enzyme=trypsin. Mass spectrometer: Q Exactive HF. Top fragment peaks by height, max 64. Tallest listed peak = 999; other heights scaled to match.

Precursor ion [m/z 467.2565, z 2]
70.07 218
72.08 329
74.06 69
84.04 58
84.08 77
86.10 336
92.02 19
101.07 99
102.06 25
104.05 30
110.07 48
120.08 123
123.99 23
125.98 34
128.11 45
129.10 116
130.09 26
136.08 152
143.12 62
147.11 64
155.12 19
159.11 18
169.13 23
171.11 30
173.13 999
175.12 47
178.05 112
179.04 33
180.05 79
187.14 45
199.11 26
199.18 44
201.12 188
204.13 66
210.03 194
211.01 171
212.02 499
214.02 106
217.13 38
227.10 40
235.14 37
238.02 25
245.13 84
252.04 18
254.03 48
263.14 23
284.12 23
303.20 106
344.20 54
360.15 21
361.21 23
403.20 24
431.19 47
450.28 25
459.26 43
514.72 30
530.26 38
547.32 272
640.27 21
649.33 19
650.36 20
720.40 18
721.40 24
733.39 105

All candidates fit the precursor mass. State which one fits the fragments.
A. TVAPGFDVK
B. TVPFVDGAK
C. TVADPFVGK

C; TVADPFVGK.

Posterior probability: 99%
Ions assigned:
70.07	imm. P
72.08	imm. V
74.06	a1
84.08	imm. K-17
120.08	imm. F
129.10	y1-18
130.09	y1-17
143.12	internal VA-28
147.11	y1
171.11	internal VA
173.13	a2
201.12	b2
204.13	y2
217.13	internal PF-28
245.13	internal PF
284.12	internal ADP
303.20	y3
344.20	internal PFV
360.15	internal DPF
431.19	internal ADPF
450.28	y4
547.32	y5
733.39	y7